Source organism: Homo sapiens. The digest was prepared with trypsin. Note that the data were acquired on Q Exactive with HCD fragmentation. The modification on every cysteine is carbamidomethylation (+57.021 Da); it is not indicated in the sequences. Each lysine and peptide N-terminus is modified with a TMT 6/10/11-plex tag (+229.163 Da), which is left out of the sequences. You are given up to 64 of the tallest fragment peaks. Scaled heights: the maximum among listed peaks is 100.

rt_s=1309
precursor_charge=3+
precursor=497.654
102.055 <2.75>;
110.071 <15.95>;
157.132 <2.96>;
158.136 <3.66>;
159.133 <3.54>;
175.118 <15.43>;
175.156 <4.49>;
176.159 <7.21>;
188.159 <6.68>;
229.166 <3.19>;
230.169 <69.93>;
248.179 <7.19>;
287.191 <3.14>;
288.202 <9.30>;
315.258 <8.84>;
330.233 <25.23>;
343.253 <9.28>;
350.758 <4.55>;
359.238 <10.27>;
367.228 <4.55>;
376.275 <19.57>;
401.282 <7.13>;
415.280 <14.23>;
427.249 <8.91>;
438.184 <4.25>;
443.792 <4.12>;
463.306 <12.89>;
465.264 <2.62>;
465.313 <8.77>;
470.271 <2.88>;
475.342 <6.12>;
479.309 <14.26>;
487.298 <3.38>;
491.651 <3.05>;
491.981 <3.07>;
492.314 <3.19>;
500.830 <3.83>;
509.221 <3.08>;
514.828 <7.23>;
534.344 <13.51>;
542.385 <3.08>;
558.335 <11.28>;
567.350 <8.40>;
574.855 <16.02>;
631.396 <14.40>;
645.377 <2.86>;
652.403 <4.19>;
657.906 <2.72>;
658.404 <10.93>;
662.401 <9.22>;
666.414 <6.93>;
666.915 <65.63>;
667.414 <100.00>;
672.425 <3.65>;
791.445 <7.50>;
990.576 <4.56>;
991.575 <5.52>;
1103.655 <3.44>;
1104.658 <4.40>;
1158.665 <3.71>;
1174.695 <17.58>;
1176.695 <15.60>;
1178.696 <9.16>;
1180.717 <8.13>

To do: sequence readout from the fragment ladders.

Precursor: m/z 497.654; charge: 3+; neutral mass: 1489.940 Da.

In the y series, reading runs from the C-terminus and begins at water plus a proton (19.018):
y1 376.275: +357.257 = K(+229.16)
y2 463.306: +87.031 = S
y3 534.344: +71.038 = A
y4 662.401: +128.057 = Q
y5 791.445: +129.044 = E
Final y -> MH+: 699.50 = possibly K(+229.16) + L/I, after taking off the terminal +229.16 (order not shown)

Result: <699.50>EQASK, incomplete where a mass is shown.

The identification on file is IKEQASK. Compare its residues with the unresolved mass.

Gap 699.50 -> (tmt)-IK(tmt) (699.505)
Its calculated mass is 1489.944 Da, and the precursor gives 1489.940.

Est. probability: 99%
What each peak is: 376.275: y1+ | 463.306: y2+ | 534.344: y3+ | 662.401: y4+ | 791.445: y5+ | 574.855: y6++ | 343.253: b1+ | 350.758: b2++ | 415.280: b3++ | 479.309: b4++ | 514.828: b5++ | 645.377: y4-NH3+ | 315.258: a1+ | 491.651: precursor-H2O+++ | 491.981: precursor-NH3+++ | 102.055: imm(E) | 230.169: tag ion | 492.314: precursor-NH3+++ iso1